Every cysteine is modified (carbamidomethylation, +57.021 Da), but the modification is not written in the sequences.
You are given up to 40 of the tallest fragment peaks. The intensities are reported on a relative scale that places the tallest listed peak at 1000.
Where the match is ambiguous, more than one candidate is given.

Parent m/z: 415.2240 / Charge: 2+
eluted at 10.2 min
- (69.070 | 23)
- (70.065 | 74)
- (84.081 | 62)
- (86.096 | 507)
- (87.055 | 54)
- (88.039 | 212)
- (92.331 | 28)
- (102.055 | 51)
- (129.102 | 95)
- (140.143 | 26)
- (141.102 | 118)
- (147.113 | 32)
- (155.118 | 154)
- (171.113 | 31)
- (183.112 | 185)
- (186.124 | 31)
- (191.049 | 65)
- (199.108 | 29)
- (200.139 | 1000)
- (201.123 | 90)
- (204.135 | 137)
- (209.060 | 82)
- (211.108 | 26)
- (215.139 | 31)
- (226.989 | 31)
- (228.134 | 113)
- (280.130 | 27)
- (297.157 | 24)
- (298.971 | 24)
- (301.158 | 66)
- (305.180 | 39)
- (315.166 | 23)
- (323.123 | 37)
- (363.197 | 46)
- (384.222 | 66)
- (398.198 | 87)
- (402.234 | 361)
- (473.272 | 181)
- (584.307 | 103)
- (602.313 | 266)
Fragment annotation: 147.11 is y1, 204.14 is y2, 305.18 is y3, 402.23 is y4, 473.27 is y5, 602.31 is y6, 228.13 is b2, 129.10 is y1-H2O, 186.12 is y2-H2O, 384.22 is y4-H2O, 584.31 is y6-H2O, 211.11 is b2-NH3, 87.06 is a1, 200.14 is a2, 171.11 is int(PT-CO), 199.11 is int(PT), 70.07 is imm. P, 84.08 is imm. K-NH3, 86.10 is imm. L/I, 102.06 is imm. E
Suggested sequence: NIEAPTGK
Estimated probability: 0.99
Formula: C35H60N10O13 | Precursor mass error: -0.8 ppm | Explained intensity: 70% | Bond coverage: 6 of 7 | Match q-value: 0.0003 | Precursor neutral mass: 828.433 Da

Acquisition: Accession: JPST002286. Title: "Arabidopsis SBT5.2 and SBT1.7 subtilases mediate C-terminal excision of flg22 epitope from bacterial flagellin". Apoplastic fluid or o-chlorophenol-extracted culture medium proteins (or gel pieces) reduced with TCEP, alkylated, Lys-C/trypsin digested, C18 desalted; flagellin digests extracted without trypsin. Nano-LC C18, Q Exactive DDA, HCD top10. Proteolysis: trypsin. How were the spectra acquired? On Q Exactive, using HCD.